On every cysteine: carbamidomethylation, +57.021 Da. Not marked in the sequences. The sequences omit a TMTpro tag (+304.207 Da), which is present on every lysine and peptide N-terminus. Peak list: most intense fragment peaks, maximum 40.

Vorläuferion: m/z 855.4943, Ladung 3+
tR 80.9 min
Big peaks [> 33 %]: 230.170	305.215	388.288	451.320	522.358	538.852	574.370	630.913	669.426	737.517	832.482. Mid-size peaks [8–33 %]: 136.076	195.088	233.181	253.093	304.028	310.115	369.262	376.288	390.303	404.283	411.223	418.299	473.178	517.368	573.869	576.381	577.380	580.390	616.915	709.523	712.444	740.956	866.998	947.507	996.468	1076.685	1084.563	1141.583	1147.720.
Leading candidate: KPLEALYGHDYFAK
Confidence: 0.99
Modifications: only the fixed ones
Precursor mass error: -0.4 ppm
Share of listed intensity explained: 66%
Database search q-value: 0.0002
Protein's organism: Rattus norvegicus
Neutral mass: 2563.461 Da
Annotated peaks:
mz,ion
136.076,imm. Y
195.088,internal GH
253.093,internal HD
305.215,whole tag
310.115,internal GHD
369.262,b1++
411.223,internal PLEA
451.320,y1+
473.178,internal YGHD
522.358,y2+
538.852,b4++
574.370,b5++
630.913,b6++
669.426,y3+
709.523,a1+
712.444,b7++
737.517,b1+
740.956,b8++
832.482,y4+
866.998,b10++

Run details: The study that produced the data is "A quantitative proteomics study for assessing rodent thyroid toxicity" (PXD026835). organism=Rattus norvegicus. Recorded for this sample: strain: Wistar (RjHan:WI), male; material: liver; fraction: 1. The digestion used trypsin. The mass spectrometer used was Q Exactive HF, with HCD as the fragmentation method.